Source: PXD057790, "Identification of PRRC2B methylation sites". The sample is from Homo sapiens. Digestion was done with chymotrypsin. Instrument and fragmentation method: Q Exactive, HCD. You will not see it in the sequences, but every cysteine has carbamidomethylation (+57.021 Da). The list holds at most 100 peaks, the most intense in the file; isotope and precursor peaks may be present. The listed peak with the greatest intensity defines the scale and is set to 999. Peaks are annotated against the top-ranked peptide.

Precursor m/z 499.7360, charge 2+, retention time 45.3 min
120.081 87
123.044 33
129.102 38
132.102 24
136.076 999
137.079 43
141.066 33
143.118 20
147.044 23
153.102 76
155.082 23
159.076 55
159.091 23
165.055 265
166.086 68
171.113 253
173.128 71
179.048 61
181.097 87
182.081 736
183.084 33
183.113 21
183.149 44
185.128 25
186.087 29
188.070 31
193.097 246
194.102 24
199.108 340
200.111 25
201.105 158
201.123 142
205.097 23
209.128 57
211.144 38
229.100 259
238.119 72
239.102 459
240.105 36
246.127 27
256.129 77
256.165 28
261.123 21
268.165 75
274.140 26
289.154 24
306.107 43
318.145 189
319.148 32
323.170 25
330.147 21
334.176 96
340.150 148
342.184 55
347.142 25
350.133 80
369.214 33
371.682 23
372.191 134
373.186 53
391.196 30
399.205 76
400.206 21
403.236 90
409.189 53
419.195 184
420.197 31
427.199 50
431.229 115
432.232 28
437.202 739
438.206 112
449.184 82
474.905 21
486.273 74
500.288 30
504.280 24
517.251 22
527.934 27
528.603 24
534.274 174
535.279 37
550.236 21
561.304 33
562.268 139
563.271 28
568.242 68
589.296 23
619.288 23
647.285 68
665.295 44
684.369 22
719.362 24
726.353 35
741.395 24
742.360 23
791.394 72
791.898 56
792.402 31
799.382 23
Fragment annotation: 136.08 -> Y immonium, 437.20 -> y4, 182.08 -> y1, 239.10 -> y2, 199.11 -> PT internal, 229.10 -> PM internal, 171.11 -> b2, 318.15 -> GYP internal, 419.20 -> y4-H2O, 534.27 -> a5, 201.11 -> PM-CO internal, 340.15 -> y3, 562.27 -> b5, 431.23 -> b4, 438.21 -> y4 isotope, 334.18 -> b3, 403.24 -> a4, 181.10 -> PT-H2O internal, 449.18 -> GYPM internal, 256.13 -> PTG internal, 153.10 -> b2-H2O, 238.12 -> PTG-H2O internal, 568.24 -> y5, 647.29 -> y6-H2O, 159.08 -> TG internal, 427.20 -> PMPT internal, 665.30 -> y6, 137.08 -> Y immonium isotope, 535.28 -> a5 isotope, 240.11 -> y2 isotope, 141.07 -> TG-H2O internal, 183.08 -> y1 isotope, 319.15 -> GYP internal isotope, 420.20 -> y4-H2O isotope, 432.23 -> b4 isotope, 563.27 -> b5 isotope, 200.11 -> PT internal isotope, 742.36 -> b7-H2O, 799.38 -> b8-H2O, 261.12 -> YP internal, 330.15 -> MPT internal, 550.24 -> y5-H2O, 143.12 -> a2
Proposed sequence: IGYPMPTGY (confidence 0.99)
Modifications: none
Chemical formula: C47H67N9O13S
Theoretical neutral mass: 997.4579 Da
Precursor mass error: -0.5 ppm
Explained intensity: 69%
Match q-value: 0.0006
Protein match: Probable ATP-dependent RNA helicase DDX5 (DDX5, P17844)
Location: 604-612
Species: Homo sapiens
Neutral mass: 997.457 Da